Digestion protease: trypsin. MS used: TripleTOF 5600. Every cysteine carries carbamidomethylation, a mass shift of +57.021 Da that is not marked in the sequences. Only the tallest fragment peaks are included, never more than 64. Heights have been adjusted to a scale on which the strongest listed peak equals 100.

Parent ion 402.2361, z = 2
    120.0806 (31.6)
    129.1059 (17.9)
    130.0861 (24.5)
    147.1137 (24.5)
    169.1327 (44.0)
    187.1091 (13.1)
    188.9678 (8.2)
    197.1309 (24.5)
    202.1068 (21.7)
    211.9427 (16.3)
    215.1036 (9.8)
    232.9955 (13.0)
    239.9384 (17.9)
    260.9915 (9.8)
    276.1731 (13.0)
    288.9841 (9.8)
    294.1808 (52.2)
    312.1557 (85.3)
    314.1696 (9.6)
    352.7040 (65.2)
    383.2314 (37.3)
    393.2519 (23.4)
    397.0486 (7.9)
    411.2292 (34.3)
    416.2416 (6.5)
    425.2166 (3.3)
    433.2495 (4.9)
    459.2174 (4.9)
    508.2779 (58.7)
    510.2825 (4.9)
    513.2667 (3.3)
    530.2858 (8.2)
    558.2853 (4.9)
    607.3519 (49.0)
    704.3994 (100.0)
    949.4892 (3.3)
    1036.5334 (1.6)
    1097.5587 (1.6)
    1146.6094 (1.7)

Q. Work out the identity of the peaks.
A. 147.1137 -> y1, 294.1808 -> y2, 393.2519 -> y3, 508.2779 -> y4, 607.3519 -> y5, 704.3994 -> y6, 352.7040 -> y6(2+), 197.1309 -> b2, 411.2292 -> b4, 510.2825 -> b5, 130.0861 -> y1-NH3, 276.1731 -> y2-H2O, 169.1327 -> a2, 383.2314 -> a4, 187.1091 -> internal VD-CO, 215.1036 -> internal VD, 312.1557 -> internal PVD, 120.0806 -> immonium F

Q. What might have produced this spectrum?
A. VPVDVFK (high)

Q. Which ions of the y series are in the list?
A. y1, y2, y3, y4, y5 and y6.